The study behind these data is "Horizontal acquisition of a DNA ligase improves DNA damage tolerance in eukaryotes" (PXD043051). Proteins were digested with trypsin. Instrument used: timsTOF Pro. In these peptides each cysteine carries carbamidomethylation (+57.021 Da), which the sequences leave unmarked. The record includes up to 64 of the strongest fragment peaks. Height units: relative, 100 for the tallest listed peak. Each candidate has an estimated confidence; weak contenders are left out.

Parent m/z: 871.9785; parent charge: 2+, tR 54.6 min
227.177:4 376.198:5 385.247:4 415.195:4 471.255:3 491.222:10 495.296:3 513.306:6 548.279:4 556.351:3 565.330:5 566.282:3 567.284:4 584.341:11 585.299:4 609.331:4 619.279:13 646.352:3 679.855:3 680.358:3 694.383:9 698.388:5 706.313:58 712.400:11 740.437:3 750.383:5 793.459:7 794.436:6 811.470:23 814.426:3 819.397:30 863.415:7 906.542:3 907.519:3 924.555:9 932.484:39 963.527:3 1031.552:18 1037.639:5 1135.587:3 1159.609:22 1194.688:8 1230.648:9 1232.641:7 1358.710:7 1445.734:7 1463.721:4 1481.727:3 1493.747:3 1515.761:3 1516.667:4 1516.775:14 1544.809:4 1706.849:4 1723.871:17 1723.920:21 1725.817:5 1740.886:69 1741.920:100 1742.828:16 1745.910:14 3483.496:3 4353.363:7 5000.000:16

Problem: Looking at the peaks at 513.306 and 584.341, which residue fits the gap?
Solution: The gap equals 71.035 and corresponds to alanine (A), which has a residue mass of 71.037.

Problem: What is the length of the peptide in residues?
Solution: Residue count: 16.

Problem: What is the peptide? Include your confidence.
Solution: LLASQAQVLLSQDSNR
Conf.: near certain, 99%

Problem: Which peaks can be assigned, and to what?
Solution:
m/z 227.177: b2
m/z 376.198: y3
m/z 385.247: b4
m/z 415.195: internal SQAQ
m/z 491.222: y4
m/z 495.296: b5-18
m/z 513.306: b5
m/z 556.351: a6
m/z 584.341: b6
m/z 619.279: y5
m/z 679.855: y12^2
m/z 680.358: y12^2+i
m/z 694.383: b7-18
m/z 706.313: y6
m/z 712.400: b7
m/z 750.383: y14-17^2
m/z 793.459: b8-18
m/z 794.436: b8-17
m/z 811.470: b8
m/z 819.397: y7
m/z 906.542: b9-18
m/z 907.519: b9-17
m/z 924.555: b9
m/z 932.484: y8
m/z 1031.552: y9
m/z 1037.639: b10
m/z 1159.609: y10
m/z 1230.648: y11
m/z 1358.710: y12
m/z 1445.734: y13
m/z 1516.775: y14